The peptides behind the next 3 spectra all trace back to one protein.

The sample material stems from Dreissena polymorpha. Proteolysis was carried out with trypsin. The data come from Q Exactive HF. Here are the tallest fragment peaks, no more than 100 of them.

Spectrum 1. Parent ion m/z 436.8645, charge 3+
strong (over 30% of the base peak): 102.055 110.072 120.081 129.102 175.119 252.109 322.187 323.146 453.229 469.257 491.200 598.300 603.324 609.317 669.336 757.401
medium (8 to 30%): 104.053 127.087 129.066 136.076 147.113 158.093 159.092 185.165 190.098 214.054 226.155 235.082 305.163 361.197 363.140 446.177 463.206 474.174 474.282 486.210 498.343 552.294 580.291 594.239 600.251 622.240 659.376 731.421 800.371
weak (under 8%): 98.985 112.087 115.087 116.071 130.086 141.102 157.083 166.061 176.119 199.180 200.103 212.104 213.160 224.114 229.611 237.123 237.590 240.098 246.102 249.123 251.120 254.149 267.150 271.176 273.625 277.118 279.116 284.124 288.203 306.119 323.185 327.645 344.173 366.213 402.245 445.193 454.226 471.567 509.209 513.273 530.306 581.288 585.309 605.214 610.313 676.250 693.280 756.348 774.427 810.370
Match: EQNHMAEFFR (prob. 99%)
Identified fragments:
* 175.119 = y1
* 120.081 = F immonium
* 322.187 = y2
* 491.200 = b4-H2O
* 469.257 = y3
* 110.072 = H immonium
* 252.109 = int(NH)
* 102.055 = a1
* 669.336 = y5
* 598.300 = y4
* 104.053 = M immonium
* 305.163 = y2-NH3
* 580.291 = y4-H2O
* 800.371 = y6
* 158.093 = y1-NH3
* 622.240 = b5-H2O
* 693.280 = b6-H2O
* 240.098 = b2-H2O
* 249.123 = int(EF-CO)
* 224.114 = int(NH-CO)
* 112.087 = R-NH3 immonium
* 277.118 = int(EF)
* 509.209 = b4
* 246.102 = b4-H2O^2

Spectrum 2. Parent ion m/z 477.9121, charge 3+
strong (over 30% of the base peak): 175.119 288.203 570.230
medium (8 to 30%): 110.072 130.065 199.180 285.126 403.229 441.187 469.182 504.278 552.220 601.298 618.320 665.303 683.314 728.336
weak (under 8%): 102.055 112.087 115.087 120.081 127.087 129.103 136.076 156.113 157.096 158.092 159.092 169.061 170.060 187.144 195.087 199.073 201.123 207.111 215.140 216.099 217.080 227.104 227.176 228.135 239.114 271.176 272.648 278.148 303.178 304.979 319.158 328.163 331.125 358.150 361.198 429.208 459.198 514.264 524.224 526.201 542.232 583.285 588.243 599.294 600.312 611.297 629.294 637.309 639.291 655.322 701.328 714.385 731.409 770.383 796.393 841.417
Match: EGYHTLLNTDIR (prob. 99%)
Identified fragments:
* 288.203 = y2
* 570.230 = b5-H2O
* 175.119 = y1
* 618.320 = y5
* 110.072 = H immonium
* 683.314 = b6-H2O
* 469.182 = b4-H2O
* 601.298 = y5-NH3
* 403.229 = y3
* 504.278 = y4
* 199.180 = int(LL-CO)
* 600.312 = y5-H2O
* 271.176 = y2-NH3
* 136.076 = Y immonium
* 158.092 = y1-NH3
* 588.243 = b5
* 714.385 = y6-NH3
* 187.144 = int(TL-CO)
* 731.409 = y6
* 102.055 = a1
* 239.114 = int(HT)
* 216.099 = int(NT)
* 169.061 = b2-H2O
* 112.087 = R-NH3 immonium
* 796.393 = b7-H2O
* 331.125 = int(NTD)
* 228.135 = int(LN)
* 459.198 = int(GYHT)
* 215.140 = int(TL)
* 701.328 = b6
* 199.073 = int(TD-H2O)
* 358.150 = int(GYH)
* 217.080 = int(TD)
* 227.176 = int(LL)

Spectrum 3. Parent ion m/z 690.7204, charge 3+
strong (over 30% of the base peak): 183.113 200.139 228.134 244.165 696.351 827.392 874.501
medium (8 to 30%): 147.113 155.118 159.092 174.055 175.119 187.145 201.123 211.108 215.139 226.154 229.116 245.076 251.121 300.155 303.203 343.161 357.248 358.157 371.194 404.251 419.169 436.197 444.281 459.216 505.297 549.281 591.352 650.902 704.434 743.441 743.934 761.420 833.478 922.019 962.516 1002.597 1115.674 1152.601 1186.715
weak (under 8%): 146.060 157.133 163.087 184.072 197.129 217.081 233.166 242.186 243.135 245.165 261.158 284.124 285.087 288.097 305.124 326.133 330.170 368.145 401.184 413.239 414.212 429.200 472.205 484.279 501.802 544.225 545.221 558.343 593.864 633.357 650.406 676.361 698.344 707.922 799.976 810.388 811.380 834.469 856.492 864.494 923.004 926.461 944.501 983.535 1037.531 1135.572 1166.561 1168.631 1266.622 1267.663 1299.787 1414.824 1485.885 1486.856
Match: NLDEIADLALKLQQTTGVK (prob. 99%)
Identified fragments:
* 200.139 = a2
* 228.134 = b2
* 874.501 = y8
* 300.155 = int(IAD)
* 1002.597 = y9
* 1186.715 = y11
* 211.108 = b2-NH3
* 1115.674 = y10
* 962.516 = b18^2
* 147.113 = y1
* 761.420 = y7
* 922.019 = y17^2
* 371.194 = int(ADLA)
* 743.441 = y14^2
* 343.161 = b3
* 303.203 = y3
* 505.297 = y5
* 650.902 = y12^2 isotope
* 404.251 = y4
* 1414.824 = y13
* 633.357 = y6
* 429.200 = int(DEIA)
* 558.343 = y10^2
* 472.205 = b4
* 1299.787 = y12
* 799.976 = y15^2
* 856.492 = y8-H2O
* 707.922 = y13^2
* 650.406 = y12^2
* 1485.885 = y14
* 326.133 = b3-NH3
* 501.802 = y9^2
* 593.864 = y11^2
* 413.239 = int(IADL)
* 864.494 = y16^2

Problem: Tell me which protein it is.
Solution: Xylose isomerase (DPMN_174954, A0A9D4E4B6).

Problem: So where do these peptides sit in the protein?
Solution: NLDEIADLALKLQQTTGVK (143-161), EGYHTLLNTDIR (217-228), EQNHMAEFFR (230-239).

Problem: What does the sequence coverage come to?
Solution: The peptides include 41 of the 301 residues of the protein (14%).